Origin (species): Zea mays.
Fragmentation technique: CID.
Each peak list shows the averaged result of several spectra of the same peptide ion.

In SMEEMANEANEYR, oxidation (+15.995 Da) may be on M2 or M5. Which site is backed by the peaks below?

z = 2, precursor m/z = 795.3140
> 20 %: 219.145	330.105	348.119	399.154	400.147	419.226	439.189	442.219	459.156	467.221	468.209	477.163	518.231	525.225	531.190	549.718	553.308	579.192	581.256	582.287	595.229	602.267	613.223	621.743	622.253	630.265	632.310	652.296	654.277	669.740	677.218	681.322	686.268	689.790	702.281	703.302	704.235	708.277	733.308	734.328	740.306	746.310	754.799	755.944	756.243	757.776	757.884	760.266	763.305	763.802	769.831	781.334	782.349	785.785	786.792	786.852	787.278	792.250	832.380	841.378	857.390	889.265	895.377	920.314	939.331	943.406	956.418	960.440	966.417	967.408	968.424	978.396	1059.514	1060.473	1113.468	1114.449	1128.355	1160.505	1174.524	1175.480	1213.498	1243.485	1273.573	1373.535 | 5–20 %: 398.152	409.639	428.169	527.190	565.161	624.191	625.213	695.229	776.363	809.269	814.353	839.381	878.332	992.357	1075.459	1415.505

What is seen for y10²⁺ at 621.743, y11²⁺ at 686.268 and y9 at 1113.468 fits M5 and does not fit M2. Site assignment: M5 (SMEEM[Oxidation]ANEANEYR).

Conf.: 99%
Explained peaks:
966.42  y8
786.79  precursor-NH3²⁺
581.26  y4
652.30  y5
686.27  y11²⁺
621.74  y10²⁺
1113.47  y9
967.41  y8 isotope
467.22  y3
477.16  b4
622.25  y10²⁺ isotope
348.12  b3
895.38  y7
763.80  precursor-CH4SO²⁺ isotope
792.25  b7-NH3
330.11  b3-H2O
968.42  y8 2nd isotope
781.33  y6
654.28  y11-CH4SO²⁺
763.31  precursor-CH4SO²⁺
439.19  y7-H2O²⁺
920.31  b8-H2O
459.16  b4-H2O
613.22  y10-NH3²⁺
677.22  b6-H2O
782.35  y6 isotope
1415.51  b12
695.23  b6
809.27  b7
624.19  b5